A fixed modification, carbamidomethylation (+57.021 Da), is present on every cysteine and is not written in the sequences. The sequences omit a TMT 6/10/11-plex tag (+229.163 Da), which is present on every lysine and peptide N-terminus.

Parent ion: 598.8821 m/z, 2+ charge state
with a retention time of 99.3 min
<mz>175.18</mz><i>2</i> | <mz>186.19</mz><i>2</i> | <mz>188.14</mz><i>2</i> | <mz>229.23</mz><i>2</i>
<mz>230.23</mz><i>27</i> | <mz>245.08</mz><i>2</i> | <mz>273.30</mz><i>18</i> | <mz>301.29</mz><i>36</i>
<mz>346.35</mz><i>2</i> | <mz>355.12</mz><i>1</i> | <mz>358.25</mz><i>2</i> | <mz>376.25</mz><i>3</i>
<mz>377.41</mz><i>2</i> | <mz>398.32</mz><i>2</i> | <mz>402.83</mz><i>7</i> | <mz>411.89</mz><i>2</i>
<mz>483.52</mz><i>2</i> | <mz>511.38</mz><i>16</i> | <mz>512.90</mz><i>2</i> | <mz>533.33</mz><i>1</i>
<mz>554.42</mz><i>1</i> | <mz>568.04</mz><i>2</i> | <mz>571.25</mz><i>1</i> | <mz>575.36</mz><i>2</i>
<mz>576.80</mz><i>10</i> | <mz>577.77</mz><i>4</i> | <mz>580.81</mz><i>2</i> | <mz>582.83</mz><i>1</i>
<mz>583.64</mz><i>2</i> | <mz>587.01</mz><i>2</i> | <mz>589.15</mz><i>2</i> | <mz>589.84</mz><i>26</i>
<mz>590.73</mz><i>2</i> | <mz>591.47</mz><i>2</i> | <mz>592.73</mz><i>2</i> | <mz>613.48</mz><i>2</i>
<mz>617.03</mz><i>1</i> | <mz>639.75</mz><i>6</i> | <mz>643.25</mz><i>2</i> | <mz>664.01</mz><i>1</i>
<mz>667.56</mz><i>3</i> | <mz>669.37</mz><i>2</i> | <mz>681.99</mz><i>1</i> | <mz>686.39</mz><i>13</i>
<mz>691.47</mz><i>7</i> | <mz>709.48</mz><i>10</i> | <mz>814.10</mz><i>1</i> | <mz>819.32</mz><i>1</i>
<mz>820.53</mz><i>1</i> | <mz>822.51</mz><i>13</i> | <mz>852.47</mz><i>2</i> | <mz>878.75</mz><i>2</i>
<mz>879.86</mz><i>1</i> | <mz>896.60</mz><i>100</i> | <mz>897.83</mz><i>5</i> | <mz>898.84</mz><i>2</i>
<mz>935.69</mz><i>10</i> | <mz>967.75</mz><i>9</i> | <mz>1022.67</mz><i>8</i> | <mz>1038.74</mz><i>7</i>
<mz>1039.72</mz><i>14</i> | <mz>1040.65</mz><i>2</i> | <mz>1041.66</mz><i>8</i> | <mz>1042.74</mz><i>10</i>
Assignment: APLPTLISR - 0.99
Mods: only the fixed ones | Molecular formula: C52[13C]4H98N13[15N]O14 | Theoretical neutral mass: 1195.7491 Da | Precursor mass error: +0.4 ppm | Matched intensity: 59% | Protein match: Protein kinase domain-containing protein (PAPYR_3633, A0ABQ8UM37) | Species: Paratrimastix pyriformis | Order not shown by the fragments: P2-L3, P4-T5
Interpreted peaks:
a1	273.30
b1	301.29
a3	483.52
b3	511.38
p-H2O^2	589.84
y6	686.39
b5-H2O	691.47
b5	709.48
b6	822.51
y8	896.60
b7	935.69
b8	1022.67

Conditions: Organism(s): Paratrimastix pyriformis. Experimental condition: material: cells; tmt channels: differential centrifugation subcellular fractions (LOPIT). The digesting enzyme was trypsin. Fragmentation: CID; instrument: Orbitrap Fusion. Fragment tolerance: 0.5 m/z.